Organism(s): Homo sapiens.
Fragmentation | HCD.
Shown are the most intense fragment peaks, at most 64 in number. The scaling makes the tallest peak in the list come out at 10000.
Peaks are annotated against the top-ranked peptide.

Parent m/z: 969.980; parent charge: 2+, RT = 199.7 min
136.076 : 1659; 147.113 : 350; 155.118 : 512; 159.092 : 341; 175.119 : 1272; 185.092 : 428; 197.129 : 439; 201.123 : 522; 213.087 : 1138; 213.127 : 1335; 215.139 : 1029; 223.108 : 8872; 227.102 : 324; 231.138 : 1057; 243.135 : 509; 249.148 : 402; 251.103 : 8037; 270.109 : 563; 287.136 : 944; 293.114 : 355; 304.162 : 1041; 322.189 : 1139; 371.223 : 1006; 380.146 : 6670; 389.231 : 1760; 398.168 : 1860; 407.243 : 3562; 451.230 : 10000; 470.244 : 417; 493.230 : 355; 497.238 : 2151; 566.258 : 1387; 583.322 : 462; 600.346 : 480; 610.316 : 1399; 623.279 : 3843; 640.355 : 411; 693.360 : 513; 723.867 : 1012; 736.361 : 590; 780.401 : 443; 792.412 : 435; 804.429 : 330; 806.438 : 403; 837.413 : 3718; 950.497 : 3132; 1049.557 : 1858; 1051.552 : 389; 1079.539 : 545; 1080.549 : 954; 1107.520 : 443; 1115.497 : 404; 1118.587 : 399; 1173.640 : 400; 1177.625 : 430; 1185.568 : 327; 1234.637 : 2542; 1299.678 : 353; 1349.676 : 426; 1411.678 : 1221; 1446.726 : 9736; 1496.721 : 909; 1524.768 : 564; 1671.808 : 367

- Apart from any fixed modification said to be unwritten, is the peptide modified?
  Yes, report deamidation on N14.

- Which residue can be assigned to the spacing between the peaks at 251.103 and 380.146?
  Measured gap 129.043 versus residue mass 129.043: a match to glutamate (E).

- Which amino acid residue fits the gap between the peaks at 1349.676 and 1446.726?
  Between the peaks lies a gap of 97.050, matching proline (P), for which the residue mass is 97.053.

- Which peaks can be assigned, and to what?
  136.076	immonium Y
185.092	internal PD-CO
197.129	internal IT-H2O
213.087	internal PD
215.139	internal IT
223.108	a2
243.135	internal EL
251.103	b2
270.109	internal PDG
293.114	internal YE
322.189	y2
380.146	b3
398.168	internal PDGQ
451.230	y3
493.230	b4
497.238	internal PDGQV
566.258	y4
623.279	y5
723.867	y13(2+)
736.361	y6
780.401	y14(2+)
837.413	y7
950.497	y8
1049.557	y9
1177.625	y10
1234.637	y11
1349.676	y12
1446.726	y13

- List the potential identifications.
  1) SYELPDGQVITIGN(+0.98)ERF [very strong]

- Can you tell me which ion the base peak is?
  Ion: y3. m/z: 451.230. Corresponds to the last 3 residues (ERF), charge 1+.

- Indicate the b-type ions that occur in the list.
  b2, b3 and b4.

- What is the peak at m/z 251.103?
  The peak at m/z 251.103 is the ion b2, which here means the first 2 residues (SY), charge 1+.

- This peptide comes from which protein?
  Actin, cytoplasmic 2 (ACTG1, P63261), residues 239 to 255; number of other genes with the same peptide: 9.